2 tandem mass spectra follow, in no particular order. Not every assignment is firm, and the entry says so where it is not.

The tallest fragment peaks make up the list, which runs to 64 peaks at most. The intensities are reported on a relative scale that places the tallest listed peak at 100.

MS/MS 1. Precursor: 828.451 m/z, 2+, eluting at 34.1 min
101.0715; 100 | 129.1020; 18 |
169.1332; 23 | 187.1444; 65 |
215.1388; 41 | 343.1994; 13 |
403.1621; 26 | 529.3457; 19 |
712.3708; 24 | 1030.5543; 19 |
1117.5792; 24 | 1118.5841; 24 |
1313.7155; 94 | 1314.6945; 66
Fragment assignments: no assignments
Candidate: unknown

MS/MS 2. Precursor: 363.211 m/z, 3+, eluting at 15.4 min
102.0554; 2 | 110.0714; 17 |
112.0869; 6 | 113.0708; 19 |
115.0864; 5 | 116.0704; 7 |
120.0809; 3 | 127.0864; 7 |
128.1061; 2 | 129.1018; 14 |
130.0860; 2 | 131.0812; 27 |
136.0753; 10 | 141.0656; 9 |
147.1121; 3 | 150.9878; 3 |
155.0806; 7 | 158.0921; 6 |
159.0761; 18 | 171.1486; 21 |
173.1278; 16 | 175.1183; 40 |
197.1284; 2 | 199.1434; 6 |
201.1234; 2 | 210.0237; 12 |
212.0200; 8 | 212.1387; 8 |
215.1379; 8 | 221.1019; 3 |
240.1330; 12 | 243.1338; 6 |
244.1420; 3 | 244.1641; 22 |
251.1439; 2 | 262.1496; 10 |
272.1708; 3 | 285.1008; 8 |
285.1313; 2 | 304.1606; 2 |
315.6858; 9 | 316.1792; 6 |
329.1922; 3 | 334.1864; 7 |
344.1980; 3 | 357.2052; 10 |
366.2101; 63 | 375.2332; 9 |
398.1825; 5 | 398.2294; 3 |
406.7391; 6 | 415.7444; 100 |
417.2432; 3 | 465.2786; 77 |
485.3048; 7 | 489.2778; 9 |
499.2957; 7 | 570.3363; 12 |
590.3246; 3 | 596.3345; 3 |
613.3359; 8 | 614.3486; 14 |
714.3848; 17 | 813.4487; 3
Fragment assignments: 175.12 (y1 +R), 417.24 (y3 +VE(me)), 315.69 (y5++ +GR), 366.21 (y6++ +T), 415.74 (y7++ +V), 465.28 (y8++ +V), 159.08 (b2 +GT), 158.09 (y1-NH3), 613.34 (y5-NH3), 714.38 (y6-NH3), 813.45 (y7-NH3), 406.74 (y7-H2O++), 141.07 (b2-H2O), 240.13 (b3-H2O), 131.08 (a2), 357.21 (precursor-H2O+++), 171.15 (internal VV-CO), 173.13 (internal TV-CO), 199.14 (internal VV), 201.12 (internal TV), 215.14 (internal VE(me)-CO), 243.13 (internal VE(me)), 112.09 (imm R-NH3)
Candidate: GTVVTGRVE(me)R - 65%; else GTVVTGR(me)VER - 15%

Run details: Protein cleavage by trypsin. Note that the data were acquired on Q Exactive with HCD fragmentation.